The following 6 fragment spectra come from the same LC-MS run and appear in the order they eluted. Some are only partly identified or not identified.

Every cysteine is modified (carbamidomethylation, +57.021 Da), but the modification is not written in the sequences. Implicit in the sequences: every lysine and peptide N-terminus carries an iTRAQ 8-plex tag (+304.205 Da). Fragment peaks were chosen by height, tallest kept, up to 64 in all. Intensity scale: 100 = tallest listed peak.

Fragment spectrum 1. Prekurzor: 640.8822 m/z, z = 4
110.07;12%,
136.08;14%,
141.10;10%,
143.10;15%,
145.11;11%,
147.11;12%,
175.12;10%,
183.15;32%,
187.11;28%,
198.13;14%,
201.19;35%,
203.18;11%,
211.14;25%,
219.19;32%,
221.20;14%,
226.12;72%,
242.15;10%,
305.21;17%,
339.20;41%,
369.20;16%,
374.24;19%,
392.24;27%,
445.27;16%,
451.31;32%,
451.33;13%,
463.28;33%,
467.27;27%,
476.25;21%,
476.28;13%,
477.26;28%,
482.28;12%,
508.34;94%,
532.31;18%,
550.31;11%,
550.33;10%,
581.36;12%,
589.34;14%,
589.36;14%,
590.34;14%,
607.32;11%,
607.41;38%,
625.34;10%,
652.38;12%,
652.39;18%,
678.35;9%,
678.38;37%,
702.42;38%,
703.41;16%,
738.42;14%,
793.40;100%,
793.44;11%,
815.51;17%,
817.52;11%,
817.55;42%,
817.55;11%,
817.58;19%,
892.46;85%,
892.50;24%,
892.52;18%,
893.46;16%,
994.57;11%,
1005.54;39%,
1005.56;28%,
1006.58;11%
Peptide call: SASQN(deam)VIPQLQSALPLVGK via the M+1 peak
Estimated probability: 85%
Competing matches: none in contention
Matched intensity: 40% | Bonds covered: 11 of 18
Ions assigned: {"339.20": "internal-IPQ", "392.24": "b1", "445.27": "b2-H2O", "451.31": "y1", "463.28": "b2", "508.34": "y2", "532.31": "b3-H2O", "550.31": "b3", "607.41": "y3", "678.38": "b4", "793.40": "b5", "817.55": "y5", "892.46": "b6", "1005.56": "b7"}

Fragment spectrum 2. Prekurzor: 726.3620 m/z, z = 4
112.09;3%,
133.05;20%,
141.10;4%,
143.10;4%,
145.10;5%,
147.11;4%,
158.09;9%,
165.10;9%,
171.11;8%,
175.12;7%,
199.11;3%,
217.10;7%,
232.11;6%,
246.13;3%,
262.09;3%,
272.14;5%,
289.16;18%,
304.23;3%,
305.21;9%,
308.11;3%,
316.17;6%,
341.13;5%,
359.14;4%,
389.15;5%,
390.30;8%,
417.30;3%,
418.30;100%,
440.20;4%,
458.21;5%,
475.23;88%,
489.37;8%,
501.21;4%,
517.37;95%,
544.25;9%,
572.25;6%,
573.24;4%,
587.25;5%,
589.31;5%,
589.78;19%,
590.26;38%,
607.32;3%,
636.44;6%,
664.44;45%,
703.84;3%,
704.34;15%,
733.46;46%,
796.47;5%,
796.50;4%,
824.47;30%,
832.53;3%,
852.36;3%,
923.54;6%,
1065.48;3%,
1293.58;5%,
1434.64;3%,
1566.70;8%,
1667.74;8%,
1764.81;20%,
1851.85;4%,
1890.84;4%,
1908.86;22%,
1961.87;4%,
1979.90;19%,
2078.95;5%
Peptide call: LVFCVAGSPTCLDIGRFDN(deam)GEGGR
Estimated probability: 99%
Competing matches: none in contention
Error: +4.6 ppm | Matched intensity: 80% | Bonds covered: 19 of 23
Ions assigned: {"112.09": "imm(R-NH3)", "133.05": "imm(C(cam))", "158.09": "y1-NH3", "171.11": "internal-VA", "175.12": "y1", "199.11": "internal-PT", "262.09": "internal-TC", "272.14": "y3-NH3", "289.16": "y3", "305.21": "cleaved tag", "359.14": "internal-PTC", "389.15": "internal-CLD", "390.30": "a1", "418.30": "b1", "458.21": "y5-NH3", "475.23": "y5", "489.37": "a2", "517.37": "b2", "572.25": "y6-H2O", "573.24": "y6-NH3", "587.25": "internal-PTCLD", "589.78": "y11++", "590.26": "y6", "636.44": "a3", "664.44": "b3", "703.84": "y13++", "824.47": "b4", "852.36": "y8", "923.54": "b5", "1065.48": "y10", "1293.58": "y12", "1566.70": "y14", "1667.74": "y15", "1764.81": "y16", "1851.85": "y17", "1890.84": "y18-H2O", "1908.86": "y18", "1961.87": "y19-H2O", "1979.90": "y19", "2078.95": "y20"}

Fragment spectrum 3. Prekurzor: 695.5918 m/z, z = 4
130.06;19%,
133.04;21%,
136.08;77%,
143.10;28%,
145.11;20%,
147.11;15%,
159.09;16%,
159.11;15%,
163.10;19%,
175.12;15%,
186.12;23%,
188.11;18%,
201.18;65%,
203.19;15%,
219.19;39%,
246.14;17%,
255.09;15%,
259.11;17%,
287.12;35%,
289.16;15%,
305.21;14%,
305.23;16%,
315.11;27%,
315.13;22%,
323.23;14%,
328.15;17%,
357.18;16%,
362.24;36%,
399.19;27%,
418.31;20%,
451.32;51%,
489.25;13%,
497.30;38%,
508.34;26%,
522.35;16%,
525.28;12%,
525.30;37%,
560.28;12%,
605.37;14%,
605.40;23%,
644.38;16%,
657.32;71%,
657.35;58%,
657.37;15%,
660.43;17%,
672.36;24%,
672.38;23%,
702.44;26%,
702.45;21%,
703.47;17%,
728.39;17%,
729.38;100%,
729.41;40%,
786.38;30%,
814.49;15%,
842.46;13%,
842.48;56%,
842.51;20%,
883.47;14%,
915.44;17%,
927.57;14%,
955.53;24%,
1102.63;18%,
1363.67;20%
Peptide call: GYFGLIFPGCPSTYEEPAQQ(deam)GR
Estimated probability: 55%
Competing matches: GYFGLIFPGCPSTYEEPAQ(deam)QGR 40%
Too few site-determining ions to place the modification firmly.
Ions assigned for the leading candidate: {"133.04": "imm(C(cam))", "136.08": "imm(Y)", "175.12": "y1", "315.11": "internal-PGC", "362.24": "b1", "489.25": "y4", "497.30": "a2", "525.30": "b2", "560.28": "y5", "644.38": "a3", "657.32": "y6", "672.36": "b3", "729.38": "b4", "786.38": "y7", "842.48": "b5", "915.44": "y8", "1102.63": "b7"}

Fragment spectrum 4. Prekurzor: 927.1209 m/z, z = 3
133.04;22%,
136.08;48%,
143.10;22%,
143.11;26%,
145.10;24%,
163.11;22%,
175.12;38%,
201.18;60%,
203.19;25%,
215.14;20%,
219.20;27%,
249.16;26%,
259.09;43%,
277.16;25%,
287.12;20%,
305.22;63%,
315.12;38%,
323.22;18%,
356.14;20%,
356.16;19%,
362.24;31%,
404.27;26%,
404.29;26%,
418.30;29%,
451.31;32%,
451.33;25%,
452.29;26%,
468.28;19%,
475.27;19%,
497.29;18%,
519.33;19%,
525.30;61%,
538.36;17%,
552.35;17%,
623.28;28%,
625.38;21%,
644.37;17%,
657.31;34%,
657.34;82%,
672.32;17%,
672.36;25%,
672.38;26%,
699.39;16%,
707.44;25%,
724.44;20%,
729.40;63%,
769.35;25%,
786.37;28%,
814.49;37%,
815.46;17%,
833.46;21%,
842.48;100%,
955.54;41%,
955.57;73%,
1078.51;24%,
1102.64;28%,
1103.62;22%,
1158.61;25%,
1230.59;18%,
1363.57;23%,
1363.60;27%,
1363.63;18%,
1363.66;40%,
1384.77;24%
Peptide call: GYFGLIFPGCPSTYEEPAQQ(deam)GR
Estimated probability: 60%
Competing matches: GYFGLIFPGCPSTYEEPAQ(deam)QGR 35%
Too few site-determining ions to place the modification firmly.
Ions assigned for the leading candidate: {"133.04": "imm(C(cam))", "136.08": "imm(Y)", "175.12": "y1", "305.22": "cleaved tag", "315.12": "internal-PGC", "362.24": "b1", "497.29": "a2", "525.30": "b2", "644.37": "a3", "657.34": "y6", "672.36": "b3", "729.40": "b4", "769.35": "y7-NH3", "786.37": "y7", "814.49": "a5", "842.48": "b5", "955.54": "b6", "1078.51": "y9", "1102.64": "b7", "1363.60": "y12"}

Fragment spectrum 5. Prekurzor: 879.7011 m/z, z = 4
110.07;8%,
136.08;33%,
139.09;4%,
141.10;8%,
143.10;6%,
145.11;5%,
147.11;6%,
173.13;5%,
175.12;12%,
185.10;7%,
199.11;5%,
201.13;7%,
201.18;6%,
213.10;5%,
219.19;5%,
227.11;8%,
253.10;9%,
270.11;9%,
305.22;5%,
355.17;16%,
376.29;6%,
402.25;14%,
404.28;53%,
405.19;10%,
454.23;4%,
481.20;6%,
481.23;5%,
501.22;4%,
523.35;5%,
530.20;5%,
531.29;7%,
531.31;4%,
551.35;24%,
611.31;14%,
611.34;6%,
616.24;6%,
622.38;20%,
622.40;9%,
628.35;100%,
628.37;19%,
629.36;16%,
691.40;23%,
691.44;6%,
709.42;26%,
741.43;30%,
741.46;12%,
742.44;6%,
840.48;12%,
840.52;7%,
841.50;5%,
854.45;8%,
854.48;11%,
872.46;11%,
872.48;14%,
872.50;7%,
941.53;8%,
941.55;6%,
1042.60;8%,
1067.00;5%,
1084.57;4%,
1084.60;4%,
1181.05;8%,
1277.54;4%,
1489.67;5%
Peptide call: VFASYPN(deam)GYNVDFTHDIDLTTVLPEQVR
Estimated probability: 90%
Competing matches: none in contention
Error: +5.4 ppm | Matched intensity: 63% | Bonds covered: 16 of 27
Ions assigned: {"110.07": "imm(H)", "136.08": "imm(Y)", "173.13": "internal-TV-CO", "175.12": "y1", "201.13": "internal-TV", "253.10": "internal-HD", "376.29": "a1", "402.25": "y3", "404.28": "b1", "454.23": "internal-PEQV", "523.35": "a2", "531.29": "y4", "551.35": "b2", "611.31": "y5-NH3", "622.38": "b3", "628.35": "y5", "691.40": "b4-H2O", "709.42": "b4", "741.43": "y6", "840.48": "y7", "854.48": "b5-H2O", "872.48": "b5", "941.55": "y8", "1042.60": "y9", "1067.00": "b16++", "1084.57": "b7", "1181.05": "b18++"}

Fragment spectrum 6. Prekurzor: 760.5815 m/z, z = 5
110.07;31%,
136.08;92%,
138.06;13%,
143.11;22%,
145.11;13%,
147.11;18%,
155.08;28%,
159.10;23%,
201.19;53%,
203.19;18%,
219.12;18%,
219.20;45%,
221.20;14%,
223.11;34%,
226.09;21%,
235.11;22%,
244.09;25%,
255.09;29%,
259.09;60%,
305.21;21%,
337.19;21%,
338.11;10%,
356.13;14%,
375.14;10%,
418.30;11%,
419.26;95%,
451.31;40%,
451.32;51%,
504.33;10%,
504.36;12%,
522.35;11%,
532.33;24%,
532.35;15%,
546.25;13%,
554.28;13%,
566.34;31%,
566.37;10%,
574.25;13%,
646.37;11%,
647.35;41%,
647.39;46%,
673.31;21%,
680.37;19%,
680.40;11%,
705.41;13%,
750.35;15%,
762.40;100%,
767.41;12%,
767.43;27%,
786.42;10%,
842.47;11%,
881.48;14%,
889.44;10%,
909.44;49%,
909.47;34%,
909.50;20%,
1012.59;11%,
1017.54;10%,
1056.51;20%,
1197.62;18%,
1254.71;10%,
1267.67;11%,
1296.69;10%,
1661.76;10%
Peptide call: NIDN(deam)FFAENEMLAFSMHVVPGISYSNDK
Estimated probability: 90%
Competing matches: none in contention
Error: +4.7 ppm | Matched intensity: 36% | Bonds covered: 11 of 27
Ions assigned: {"110.07": "imm(H)", "136.08": "imm(Y)", "375.14": "internal-NEM", "419.26": "b1", "451.32": "y1", "504.36": "a2", "532.33": "b2", "566.34": "y2", "680.40": "y3", "762.40": "b4", "767.41": "y18+++", "767.43": "y4", "909.47": "b5", "1017.54": "y6", "1056.51": "b6", "1267.67": "y9-NH3"}

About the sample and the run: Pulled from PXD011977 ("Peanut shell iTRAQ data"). Sample from Arachis hypogaea. The sample: run type: fraction series; material: shell; extract: high-pH reversed-phase peptide fraction; itraq channels: mixed treatment conditions. Enzymatic digestion was performed using trypsin. The peptides were measured on TripleTOF 5600.